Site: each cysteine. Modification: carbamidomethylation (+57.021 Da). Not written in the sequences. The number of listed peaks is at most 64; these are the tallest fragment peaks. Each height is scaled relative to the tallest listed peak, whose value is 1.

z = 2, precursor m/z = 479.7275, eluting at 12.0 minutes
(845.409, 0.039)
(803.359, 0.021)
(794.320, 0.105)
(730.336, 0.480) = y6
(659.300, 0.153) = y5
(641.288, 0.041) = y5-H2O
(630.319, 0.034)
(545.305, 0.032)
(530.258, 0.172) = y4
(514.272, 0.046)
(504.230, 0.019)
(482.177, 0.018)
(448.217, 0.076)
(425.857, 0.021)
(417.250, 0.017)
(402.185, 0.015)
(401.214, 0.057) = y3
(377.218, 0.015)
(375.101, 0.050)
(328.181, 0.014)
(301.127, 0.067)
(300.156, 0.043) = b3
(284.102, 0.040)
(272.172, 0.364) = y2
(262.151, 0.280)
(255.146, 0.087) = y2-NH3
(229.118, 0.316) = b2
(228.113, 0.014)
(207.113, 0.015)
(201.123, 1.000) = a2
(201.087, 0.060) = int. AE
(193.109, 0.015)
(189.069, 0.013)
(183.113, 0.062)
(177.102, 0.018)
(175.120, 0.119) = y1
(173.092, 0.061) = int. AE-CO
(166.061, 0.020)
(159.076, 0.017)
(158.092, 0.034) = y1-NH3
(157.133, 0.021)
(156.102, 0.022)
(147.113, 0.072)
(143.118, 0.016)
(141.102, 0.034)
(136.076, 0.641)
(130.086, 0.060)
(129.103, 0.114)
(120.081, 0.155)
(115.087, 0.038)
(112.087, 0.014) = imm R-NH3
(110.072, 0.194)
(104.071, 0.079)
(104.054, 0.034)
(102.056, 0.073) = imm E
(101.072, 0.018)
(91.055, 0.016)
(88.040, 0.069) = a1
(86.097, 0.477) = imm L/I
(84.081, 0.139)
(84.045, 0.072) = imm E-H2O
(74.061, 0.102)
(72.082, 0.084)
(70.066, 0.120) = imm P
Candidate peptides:
1. DLAEEEPR 0.99
PTMs: none
Elemental formula: C39H63N11O17
Calculated monoisotopic mass: 957.4403 Da
Precursor error: +0.1 ppm
Matched intensity: 57%
Bond coverage: 6 of 7
Protein: Succinate--CoA ligase [ADP-forming] subunit beta (sucC, Q1D6I9)
Position in protein: 234-241
Organism: Myxococcus xanthus

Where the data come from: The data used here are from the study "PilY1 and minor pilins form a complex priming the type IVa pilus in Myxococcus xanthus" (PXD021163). Taxonomy: Myxococcus xanthus DK 1622. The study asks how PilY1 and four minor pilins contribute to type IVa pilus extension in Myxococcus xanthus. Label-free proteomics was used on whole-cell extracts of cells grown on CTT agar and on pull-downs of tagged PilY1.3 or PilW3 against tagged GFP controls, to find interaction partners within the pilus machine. Experimental condition: strain: DK1622 derivative. The proteins had been digested by trypsin. Mass spectrometer: Q Exactive.